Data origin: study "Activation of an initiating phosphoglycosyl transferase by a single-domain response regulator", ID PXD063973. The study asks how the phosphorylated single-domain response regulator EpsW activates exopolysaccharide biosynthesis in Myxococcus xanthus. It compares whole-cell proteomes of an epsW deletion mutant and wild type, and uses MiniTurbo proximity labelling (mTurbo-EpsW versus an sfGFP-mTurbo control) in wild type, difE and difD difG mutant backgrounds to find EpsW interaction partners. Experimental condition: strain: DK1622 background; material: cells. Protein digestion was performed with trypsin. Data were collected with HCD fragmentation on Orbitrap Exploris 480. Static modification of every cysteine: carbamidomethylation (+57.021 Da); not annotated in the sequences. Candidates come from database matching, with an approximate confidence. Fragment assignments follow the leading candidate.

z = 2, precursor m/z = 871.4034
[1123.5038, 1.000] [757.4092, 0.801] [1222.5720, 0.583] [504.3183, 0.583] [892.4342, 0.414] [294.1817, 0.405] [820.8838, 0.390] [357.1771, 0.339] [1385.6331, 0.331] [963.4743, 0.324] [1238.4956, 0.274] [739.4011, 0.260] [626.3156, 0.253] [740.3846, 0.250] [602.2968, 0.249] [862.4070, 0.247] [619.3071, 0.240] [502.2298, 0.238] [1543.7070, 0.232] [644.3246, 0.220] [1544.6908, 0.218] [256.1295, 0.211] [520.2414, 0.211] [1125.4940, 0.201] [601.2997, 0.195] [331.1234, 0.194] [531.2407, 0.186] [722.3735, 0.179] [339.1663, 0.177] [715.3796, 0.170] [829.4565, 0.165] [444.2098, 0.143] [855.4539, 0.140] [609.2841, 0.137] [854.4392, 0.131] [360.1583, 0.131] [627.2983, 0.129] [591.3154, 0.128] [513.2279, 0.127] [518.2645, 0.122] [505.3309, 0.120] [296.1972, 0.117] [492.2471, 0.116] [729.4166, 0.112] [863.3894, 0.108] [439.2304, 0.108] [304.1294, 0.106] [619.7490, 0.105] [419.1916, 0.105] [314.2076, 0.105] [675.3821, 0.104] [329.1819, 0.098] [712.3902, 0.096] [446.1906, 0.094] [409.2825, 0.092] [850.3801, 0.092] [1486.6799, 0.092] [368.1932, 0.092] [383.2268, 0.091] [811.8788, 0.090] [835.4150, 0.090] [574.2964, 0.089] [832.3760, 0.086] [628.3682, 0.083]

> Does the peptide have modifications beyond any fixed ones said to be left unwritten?
Negative.

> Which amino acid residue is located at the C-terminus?
Lysine, i.e. K.

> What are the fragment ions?
y2 +FK 294.1817, y4 +PL 504.3183, y6 +GN 675.3821, y7 +C 835.4150, y8 +G 892.4342, y9 +A 963.4743, y10 +C 1123.5038, y11 +V 1222.5720, y12 +Y 1385.6331, y13 +T 1486.6799, y14 +G 1543.7070, y15^2 +P 820.8838, b3 +TPG 256.1295, b4 +T 357.1771, b5 +Y 520.2414, b6 +V 619.3071, b8 +CA 850.3801, b12 1238.4956, y15-H2O^2 811.8788, b4-H2O 339.1663, b5-H2O 502.2298, b6-H2O 601.2997, a4 329.1819, a5 492.2471, a6 591.3154, precursor-H2O^2 862.4070, internal PGTY 419.1916, internal PGTYV 518.2645

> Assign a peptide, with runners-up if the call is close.
TPGTYVCAGCGNPLFK
Confidence: 99%

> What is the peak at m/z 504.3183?
m/z 504.3183 represents y4, namely the last 4 residues (PLFK), charge 1+.

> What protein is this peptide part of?
Peptide methionine sulfoxide reductase MsrB (msrB, Q1D9V3), residues 42 to 57.

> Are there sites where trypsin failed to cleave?
Missed sites: 0.